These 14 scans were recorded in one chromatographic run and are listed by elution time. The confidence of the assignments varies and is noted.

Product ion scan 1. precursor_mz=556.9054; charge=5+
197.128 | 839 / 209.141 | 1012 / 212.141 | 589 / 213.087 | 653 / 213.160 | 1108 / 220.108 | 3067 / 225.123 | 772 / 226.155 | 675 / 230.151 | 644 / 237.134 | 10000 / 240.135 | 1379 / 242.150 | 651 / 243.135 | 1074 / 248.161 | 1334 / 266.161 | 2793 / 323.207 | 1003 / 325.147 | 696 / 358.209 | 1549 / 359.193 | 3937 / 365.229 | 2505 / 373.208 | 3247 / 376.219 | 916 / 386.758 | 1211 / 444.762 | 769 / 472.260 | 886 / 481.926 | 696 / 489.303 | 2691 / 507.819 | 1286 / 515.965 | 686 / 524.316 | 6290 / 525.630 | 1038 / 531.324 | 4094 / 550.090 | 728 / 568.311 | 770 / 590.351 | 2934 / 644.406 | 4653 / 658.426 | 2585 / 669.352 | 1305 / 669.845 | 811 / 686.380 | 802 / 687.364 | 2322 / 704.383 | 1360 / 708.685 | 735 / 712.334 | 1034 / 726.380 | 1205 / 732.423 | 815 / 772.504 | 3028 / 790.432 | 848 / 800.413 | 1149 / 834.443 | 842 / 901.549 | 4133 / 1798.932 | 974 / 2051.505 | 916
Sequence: VHKPPKVQEKC[Carbamidomethyl]QLEINFNTLQTK with an M+1 precursor (90%)
Peak identities:
209.14 → a2
230.15 → y2-18
237.13 → b2
248.16 → y2
323.21 → int(KPP)
358.21 → y3-18
359.19 → y3-17
365.23 → b3
376.22 → y3
489.30 → y4
590.35 → y5
686.38 → y6-18
687.36 → y6-17
834.44 → y7-17

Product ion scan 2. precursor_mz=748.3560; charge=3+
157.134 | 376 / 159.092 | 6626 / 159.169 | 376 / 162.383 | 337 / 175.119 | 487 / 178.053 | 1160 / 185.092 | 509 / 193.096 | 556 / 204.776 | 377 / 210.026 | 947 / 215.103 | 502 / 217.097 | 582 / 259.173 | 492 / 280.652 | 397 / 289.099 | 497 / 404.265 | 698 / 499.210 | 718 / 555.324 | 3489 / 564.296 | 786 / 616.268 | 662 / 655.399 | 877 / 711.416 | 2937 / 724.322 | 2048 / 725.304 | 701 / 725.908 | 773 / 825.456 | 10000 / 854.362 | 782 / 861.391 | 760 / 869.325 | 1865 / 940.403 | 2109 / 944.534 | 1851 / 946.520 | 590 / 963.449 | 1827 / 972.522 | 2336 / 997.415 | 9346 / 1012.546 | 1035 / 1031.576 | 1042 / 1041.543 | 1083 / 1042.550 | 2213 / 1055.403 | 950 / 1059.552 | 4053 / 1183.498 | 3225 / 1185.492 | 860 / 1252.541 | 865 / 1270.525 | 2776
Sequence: ALRVDVGNFSWGSEC[Carbamidomethyl]C[Carbamidomethyl]TRK with an M+1 precursor (99%)
Peak identities:
157.13 → a2
159.09 → imm. W
215.10 → int(VD)
404.27 → y3
499.21 → y8^2
555.32 → b5
564.30 → y4
711.42 → b7
724.32 → y5
825.46 → b8
940.40 → y7
944.53 → a9
972.52 → b9
997.42 → y8
1041.54 → b10-18
1042.55 → b10-17
1059.55 → b10
1183.50 → y9
1252.54 → y10-18
1270.53 → y10

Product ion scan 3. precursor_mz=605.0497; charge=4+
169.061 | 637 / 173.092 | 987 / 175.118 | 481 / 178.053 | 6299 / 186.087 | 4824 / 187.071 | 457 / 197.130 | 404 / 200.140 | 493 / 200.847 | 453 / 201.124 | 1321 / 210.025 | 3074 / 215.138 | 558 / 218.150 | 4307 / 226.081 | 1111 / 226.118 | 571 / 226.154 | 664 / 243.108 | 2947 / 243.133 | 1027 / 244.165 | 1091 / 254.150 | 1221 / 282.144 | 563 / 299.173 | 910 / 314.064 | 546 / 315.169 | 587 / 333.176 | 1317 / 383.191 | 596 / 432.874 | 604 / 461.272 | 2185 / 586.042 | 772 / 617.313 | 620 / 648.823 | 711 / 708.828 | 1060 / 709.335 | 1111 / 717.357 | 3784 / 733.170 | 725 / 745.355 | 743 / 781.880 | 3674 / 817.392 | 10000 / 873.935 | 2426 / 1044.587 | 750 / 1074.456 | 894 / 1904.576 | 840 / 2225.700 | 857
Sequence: ANLENQIAEAEERGEMAVKDAK with an M+1 precursor (90%)
Peak identities:
169.06 → b2-17
186.09 → b2
187.07 → int(GE)
200.14 → y2-18
201.12 → y2-17
215.14 → int(LE-28)
218.15 → y2
243.11 → int(NQ)
243.13 → int(LE)
282.14 → b3-17
299.17 → b3
315.17 → y3-18
333.18 → y3
461.27 → y4
617.31 → y11^2
717.36 → y13^2
781.88 → y14^2
817.39 → y15^2
873.94 → y16^2

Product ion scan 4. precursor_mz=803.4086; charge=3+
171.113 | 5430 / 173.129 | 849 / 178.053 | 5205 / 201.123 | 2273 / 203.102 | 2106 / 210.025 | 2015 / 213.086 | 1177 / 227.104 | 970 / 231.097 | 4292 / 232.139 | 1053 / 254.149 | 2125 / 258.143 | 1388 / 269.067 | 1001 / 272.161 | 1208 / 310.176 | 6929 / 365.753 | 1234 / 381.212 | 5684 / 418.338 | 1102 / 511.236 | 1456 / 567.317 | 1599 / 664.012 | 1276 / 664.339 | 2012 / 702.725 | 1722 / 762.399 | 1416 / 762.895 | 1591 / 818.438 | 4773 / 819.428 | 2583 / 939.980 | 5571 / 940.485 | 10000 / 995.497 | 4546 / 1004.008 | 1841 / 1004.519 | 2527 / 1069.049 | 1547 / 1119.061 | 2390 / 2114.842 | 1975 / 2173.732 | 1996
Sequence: AVTEQGGELSNEERNLLSVAYK with an M+1 precursor (90%)
Peak identities:
171.11 → b2
173.13 → int(VT-28)
201.12 → int(VT)
203.10 → int(TE-28)
213.09 → int(TE-18)
231.10 → int(TE)
254.15 → b3-18
258.14 → int(SVA)
272.16 → b3
310.18 → y2
381.21 → y3
567.32 → y5
818.44 → y14^2
939.98 → y17^2
940.49 → y17^2+i
995.50 → y18-17^2
1004.01 → y18^2
1119.06 → y20^2

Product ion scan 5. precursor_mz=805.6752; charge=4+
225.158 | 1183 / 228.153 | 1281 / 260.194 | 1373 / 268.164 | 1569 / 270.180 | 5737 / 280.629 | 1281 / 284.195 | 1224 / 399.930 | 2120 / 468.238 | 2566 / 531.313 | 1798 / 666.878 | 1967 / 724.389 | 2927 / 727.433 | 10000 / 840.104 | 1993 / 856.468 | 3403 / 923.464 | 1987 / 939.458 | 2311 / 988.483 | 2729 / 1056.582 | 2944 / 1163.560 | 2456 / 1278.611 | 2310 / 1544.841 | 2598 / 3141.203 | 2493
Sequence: AVVLMSHLGRPDGNPMPDKFSLEPVAAELK with an M+1 precursor (60%)
Peak identities:
260.19 → y2
268.16 → int(PVA)
270.18 → b3
531.31 → y5
724.39 → b14^2
727.43 → y7
856.47 → y8
1056.58 → y10

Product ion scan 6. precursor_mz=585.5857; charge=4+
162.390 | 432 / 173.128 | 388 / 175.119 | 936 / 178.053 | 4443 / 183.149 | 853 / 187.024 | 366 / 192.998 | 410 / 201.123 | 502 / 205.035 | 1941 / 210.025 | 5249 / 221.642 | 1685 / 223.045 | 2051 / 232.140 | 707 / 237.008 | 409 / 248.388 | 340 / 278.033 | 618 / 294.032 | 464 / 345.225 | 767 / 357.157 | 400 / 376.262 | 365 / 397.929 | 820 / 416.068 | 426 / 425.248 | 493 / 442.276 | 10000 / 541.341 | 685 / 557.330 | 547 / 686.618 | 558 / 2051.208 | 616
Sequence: ISVKEPMQTGIKAVDSLVPIGR with an M+1 precursor (90%)
Peak identities:
173.13 → a2
175.12 → y1
201.12 → b2
221.64 → y4^2
232.14 → y2
345.23 → y3
357.16 → int(PMQ)
425.25 → y4-17
442.28 → y4
541.34 → y5
557.33 → b5

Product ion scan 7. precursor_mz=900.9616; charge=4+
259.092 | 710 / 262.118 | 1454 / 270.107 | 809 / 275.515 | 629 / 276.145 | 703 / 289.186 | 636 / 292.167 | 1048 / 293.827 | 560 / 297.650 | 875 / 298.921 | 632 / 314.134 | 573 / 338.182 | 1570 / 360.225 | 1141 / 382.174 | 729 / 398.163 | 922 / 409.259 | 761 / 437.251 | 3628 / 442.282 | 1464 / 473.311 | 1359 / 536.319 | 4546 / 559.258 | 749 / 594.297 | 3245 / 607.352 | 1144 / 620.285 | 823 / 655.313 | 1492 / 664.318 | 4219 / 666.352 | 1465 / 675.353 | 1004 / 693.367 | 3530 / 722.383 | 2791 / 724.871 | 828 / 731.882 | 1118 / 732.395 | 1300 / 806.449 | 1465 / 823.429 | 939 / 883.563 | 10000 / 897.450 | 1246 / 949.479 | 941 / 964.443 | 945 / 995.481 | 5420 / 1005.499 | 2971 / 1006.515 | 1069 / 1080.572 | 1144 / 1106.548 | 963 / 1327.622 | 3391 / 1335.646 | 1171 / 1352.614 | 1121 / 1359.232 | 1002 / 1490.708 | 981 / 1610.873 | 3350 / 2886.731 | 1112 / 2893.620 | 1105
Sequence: HTVVVADTGDFNAIEEYKPQDATTNPSLILAAAK with an M+1 precursor (90%)
Peak identities:
259.09 → int(EE)
262.12 → int(FN)
289.19 → y3
292.17 → int(YK)
338.18 → b3
360.23 → y4
437.25 → b4
442.28 → y9^2
473.31 → y5
536.32 → b5
607.35 → b6
620.29 → b12-17^2
655.31 → b13-18^2
664.32 → b13^2
722.38 → b7
823.43 → b8
883.56 → y9
995.48 → b10
1080.57 → y20^2
1327.62 → b13
1610.87 → y16

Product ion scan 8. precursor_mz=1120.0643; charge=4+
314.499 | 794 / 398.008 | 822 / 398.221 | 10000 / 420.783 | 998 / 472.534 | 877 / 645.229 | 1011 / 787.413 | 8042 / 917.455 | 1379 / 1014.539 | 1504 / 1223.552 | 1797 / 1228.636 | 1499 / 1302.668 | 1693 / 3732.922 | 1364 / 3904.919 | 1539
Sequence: IHFPLATYAPVISAEKAYHEQLSVADITNAC[Carbamidomethyl]FEPANQMVK with an M+3 precursor (60%)
Peak identities:
398.22 → b3
787.41 → y7
1014.54 → b9
1223.55 → y10

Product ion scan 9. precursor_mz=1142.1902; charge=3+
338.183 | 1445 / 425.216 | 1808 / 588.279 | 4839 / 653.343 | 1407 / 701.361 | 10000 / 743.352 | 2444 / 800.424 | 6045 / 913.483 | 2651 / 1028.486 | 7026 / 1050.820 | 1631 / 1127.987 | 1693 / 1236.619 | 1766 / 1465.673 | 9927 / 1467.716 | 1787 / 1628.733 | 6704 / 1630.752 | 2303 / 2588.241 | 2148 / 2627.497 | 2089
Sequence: VEDGDKVAVDPSSYGQFYGGDC[Carbamidomethyl]YLVLYSYR with an M+2 precursor (90%)
Peak identities:
338.18 → y2
425.22 → y3
588.28 → y4
701.36 → y5
743.35 → b7
800.42 → y6
1028.49 → b10
1236.62 → y9
1465.67 → y12
1628.73 → y13
1630.75 → b16-17

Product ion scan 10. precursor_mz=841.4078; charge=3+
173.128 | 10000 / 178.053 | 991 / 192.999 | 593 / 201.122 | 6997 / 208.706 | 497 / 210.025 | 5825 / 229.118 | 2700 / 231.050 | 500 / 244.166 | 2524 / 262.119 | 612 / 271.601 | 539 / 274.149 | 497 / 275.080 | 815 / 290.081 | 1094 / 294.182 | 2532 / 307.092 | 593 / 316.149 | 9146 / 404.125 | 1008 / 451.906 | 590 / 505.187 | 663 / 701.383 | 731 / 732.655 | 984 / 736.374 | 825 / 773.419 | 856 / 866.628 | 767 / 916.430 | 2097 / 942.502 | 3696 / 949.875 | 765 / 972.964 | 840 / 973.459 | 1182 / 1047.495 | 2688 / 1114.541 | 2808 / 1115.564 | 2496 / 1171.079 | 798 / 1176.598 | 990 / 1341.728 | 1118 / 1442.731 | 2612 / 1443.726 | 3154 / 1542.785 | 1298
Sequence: SLDLFNC[Carbamidomethyl]EVTNLGDYRESIFK with an M+2 precursor (60%); SLDLFNC[Carbamidomethyl]EVTN[Deamidated]LGDYRESIFK with an M+1 precursor (30%)
Deamidation and a 13C precursor both add about 1 Da.
Peak identities under the best match:
173.13 → a2
201.12 → b2
229.12 → int(LD)
262.12 → int(FN)
275.08 → int(NC[Carbamidomethyl])
290.08 → int(C[Carbamidomethyl]E)
294.18 → y2
316.15 → b3
404.13 → int(NC[Carbamidomethyl]E)
942.50 → y7
972.96 → y16^2
973.46 → y16^2+i
1114.54 → y9
1442.73 → y12
1443.73 → y12+i

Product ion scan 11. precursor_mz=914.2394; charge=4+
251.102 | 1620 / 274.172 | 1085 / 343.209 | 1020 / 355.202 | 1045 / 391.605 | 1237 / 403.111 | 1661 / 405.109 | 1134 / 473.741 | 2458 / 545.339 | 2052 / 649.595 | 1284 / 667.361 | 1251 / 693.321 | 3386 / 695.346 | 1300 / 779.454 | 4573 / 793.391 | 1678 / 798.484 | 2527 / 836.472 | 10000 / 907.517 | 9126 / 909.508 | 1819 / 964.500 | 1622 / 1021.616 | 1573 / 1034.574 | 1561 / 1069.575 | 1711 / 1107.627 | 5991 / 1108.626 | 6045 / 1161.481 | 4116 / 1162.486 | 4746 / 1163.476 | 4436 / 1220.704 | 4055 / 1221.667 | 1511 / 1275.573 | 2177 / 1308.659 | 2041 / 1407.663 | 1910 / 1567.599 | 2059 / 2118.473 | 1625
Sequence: HVGDLGNVTAAADSVAKIN[Deamidated]IQDEILSLAGPHSIIGR with an M+1 precursor (40%); HVGDLGNVTAAADSVAKINIQDEILSLAGPHSIIGR with an M+2 precursor (30%); HVGDLGNVTAAADSVAKINIQ[Deamidated]DEILSLAGPHSIIGR with an M+1 precursor (10%); HVGDLGN[Deamidated]VTAAADSVAKINIQDEILSLAGPHSIIGR with an M+1 precursor (10%)
Deamidation and a 13C precursor both add about 1 Da.
Peak identities under the best match:
473.74 → b10-18^2
545.34 → y5
693.32 → b7
695.35 → b15-18^2
779.45 → y7
836.47 → y8
907.52 → y9
964.50 → b10
1107.63 → y11
1108.63 → y11+i
1220.70 → y12
1308.66 → b26-17^2
1407.66 → b15

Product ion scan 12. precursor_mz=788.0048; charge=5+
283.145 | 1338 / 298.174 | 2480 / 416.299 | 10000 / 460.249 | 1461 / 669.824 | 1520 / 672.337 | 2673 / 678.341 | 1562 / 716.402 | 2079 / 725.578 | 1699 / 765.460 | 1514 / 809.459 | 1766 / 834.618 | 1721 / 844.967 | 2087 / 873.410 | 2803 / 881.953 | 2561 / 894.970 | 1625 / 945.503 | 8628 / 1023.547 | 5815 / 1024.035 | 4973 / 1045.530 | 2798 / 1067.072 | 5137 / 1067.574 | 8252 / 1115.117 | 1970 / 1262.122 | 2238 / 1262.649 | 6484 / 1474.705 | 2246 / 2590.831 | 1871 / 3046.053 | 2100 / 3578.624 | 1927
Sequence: LTTPSYGDLNHLVSATMSGVTTC[Carbamidomethyl]LRFPGQLNADLRK with an M+2 precursor (55%)
Peak identities:
298.17 → b3-18
416.30 → y3
716.40 → y6
894.97 → y15^2
945.50 → y16^2
1023.55 → y18^2
1067.07 → y19^2
1067.57 → y19^2+i
1262.12 → y23^2

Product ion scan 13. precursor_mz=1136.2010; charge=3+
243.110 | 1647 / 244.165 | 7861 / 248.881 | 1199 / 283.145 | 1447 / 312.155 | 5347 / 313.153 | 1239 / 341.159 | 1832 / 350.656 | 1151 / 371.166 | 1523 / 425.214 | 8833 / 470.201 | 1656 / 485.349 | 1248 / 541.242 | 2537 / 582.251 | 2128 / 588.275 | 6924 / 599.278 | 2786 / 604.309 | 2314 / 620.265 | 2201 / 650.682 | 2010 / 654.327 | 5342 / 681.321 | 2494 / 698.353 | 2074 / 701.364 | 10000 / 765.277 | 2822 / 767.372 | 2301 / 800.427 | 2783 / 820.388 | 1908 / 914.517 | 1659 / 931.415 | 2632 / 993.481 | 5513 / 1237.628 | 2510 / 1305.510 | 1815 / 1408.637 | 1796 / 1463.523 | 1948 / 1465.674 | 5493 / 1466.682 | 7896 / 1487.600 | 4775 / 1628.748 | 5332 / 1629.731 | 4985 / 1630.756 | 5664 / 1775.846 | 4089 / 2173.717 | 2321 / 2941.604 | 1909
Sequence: VENGAQVPVDPSSYGQFYGGDC[Carbamidomethyl]YLVLYSYR with an M+3 precursor (90%)
Peak identities:
243.11 → int(NGA)
312.16 → int(PVD)
371.17 → int(NGAQ)
425.21 → y3
582.25 → b6-17
588.28 → y4
599.28 → b6
620.27 → int(PSSYGQ)
681.32 → b7-17
698.35 → b7
701.36 → y5
800.43 → y6
1408.64 → y11
1465.67 → y12
1466.68 → y12+i
1628.75 → b16
1775.85 → b17

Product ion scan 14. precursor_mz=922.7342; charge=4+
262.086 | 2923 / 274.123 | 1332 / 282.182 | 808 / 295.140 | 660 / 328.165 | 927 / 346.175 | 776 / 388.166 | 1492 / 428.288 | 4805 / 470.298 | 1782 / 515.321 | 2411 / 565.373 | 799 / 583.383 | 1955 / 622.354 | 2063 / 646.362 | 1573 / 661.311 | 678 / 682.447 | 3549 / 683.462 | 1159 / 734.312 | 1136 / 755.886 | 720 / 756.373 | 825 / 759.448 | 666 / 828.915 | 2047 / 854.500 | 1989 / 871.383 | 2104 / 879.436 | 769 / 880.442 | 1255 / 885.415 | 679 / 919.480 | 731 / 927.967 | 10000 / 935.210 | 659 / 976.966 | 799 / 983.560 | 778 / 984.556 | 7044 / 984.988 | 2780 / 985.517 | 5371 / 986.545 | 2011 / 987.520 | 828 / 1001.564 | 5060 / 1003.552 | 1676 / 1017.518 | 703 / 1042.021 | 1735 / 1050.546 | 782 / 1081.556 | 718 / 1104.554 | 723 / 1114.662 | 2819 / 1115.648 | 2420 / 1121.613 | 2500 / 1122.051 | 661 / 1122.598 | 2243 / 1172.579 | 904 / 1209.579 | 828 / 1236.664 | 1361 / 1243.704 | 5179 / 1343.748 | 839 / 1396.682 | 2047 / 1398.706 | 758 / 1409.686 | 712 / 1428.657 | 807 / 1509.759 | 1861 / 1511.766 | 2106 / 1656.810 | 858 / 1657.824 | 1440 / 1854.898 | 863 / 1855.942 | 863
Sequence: LLDKLVGDFLEVTC[Carbamidomethyl]INPTFIC[Carbamidomethyl]DHPQIMSPLAK with an M+3 precursor (75%); LLDKLVGDFLEVTC[Carbamidomethyl]IN[Deamidated]PTFIC[Carbamidomethyl]DHPQIMSPLAK with an M+2 precursor (15%)
Deamidation and a 13C precursor both add about 1 Da.
Peak identities under the best match:
262.09 → int(TC[Carbamidomethyl])
274.12 → int(C[Carbamidomethyl]I)
282.18 → int(PLA)
328.17 → int(PTF-18)
346.18 → int(PTF)
388.17 → int(C[Carbamidomethyl]IN)
428.29 → y4
470.30 → b4
515.32 → y5
565.37 → b5-18
583.38 → b5
622.35 → b11^2
646.36 → y6
682.45 → b6
759.45 → y7
828.92 → y14^2
854.50 → b8
879.44 → y15^2
927.97 → y16^2
983.56 → b9-18
984.56 → y9
984.99 → y17^2
1001.56 → b9
1114.66 → b10
1121.61 → y10
1236.66 → y11
1243.70 → b11
1396.68 → y12
1509.76 → y13
1511.77 → b26-17^2
1656.81 → y14
1657.82 → y14+i
1854.90 → y16

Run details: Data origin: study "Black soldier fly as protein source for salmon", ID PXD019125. Species sampled: Salmo salar. Skin mucus soluble protein (20 µg in PBS, pH 8 with ammonium bicarbonate) digested with trypsin overnight; nanoLC (Ultimate 3000) coupled to Q Exactive LC-MS/MS; MaxQuant label-free (MaxLFQ) quantification against salmon proteome. Recorded for this sample: material: skin mucus; time: 7 weeks of feeding. The digesting enzyme was trypsin. The peptide ions were fragmented by HCD; the mass spectrometer was Q Exactive.